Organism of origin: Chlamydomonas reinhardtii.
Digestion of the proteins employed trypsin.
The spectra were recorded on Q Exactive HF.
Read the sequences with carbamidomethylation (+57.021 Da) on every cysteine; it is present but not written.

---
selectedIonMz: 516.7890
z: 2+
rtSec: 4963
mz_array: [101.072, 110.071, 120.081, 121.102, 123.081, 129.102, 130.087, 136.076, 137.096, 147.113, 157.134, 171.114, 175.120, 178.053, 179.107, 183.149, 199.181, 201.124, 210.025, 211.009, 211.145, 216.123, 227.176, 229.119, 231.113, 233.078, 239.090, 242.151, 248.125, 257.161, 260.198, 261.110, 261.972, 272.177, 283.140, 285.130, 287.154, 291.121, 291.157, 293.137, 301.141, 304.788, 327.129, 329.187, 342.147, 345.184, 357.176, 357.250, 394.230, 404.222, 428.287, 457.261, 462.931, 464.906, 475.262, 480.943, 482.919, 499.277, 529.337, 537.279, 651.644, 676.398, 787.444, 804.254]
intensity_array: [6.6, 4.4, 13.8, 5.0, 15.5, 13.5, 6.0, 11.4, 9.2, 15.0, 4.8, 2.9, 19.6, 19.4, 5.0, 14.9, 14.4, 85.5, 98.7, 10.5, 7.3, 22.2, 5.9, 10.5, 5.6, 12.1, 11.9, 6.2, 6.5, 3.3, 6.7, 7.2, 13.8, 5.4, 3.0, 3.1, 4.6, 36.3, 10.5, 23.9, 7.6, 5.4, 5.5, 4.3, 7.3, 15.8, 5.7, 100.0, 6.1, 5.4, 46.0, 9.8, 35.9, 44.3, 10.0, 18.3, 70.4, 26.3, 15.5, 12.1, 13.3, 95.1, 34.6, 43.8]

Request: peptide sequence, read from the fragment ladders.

Neutral mass 1031.563 Da (precursor m/z 516.7890, 2+).

From a start of water plus a proton (19.018), the y ions read from the C-terminal end:
y1 147.113: +128.095 = K
y2 260.198: +113.085 = L/I
y3 357.250: +97.052 = P
y4 428.287: +71.037 = A
y5 529.337: +101.050 = T
y6 676.398: +147.061 = F
Remaining mass between the last y ion and MH+: 356.17 = a stretch of undetermined residues

We read the b series from the N-terminus, starting from a proton (1.007):
b2 229.119: +228.112 = tentatively D + L/I, or E + V, or M + P, order unknown
b3 357.176: +128.057 = Q

What the steps support is [228.112]QFTAPLK; they leave the rest open. L stands for leucine or isoleucine, which have the same mass.

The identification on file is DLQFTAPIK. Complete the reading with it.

228.112 = DL (calculated 228.111)
The whole peptide comes to 1031.565 Da, against 1031.563 measured.

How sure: 99%
Interpreted peaks:
- 101.072: imm Q
- 120.081: imm F
- 129.102: y1-H2O
- 130.087: y1-NH3
- 147.113: y1
- 201.124: a2
- 229.119: b2
- 260.198: y2
- 329.187: a3
- 357.176: b3
- 357.250: y3
- 428.287: y4
- 529.337: y5
- 676.398: y6
- 787.444: y7-NH3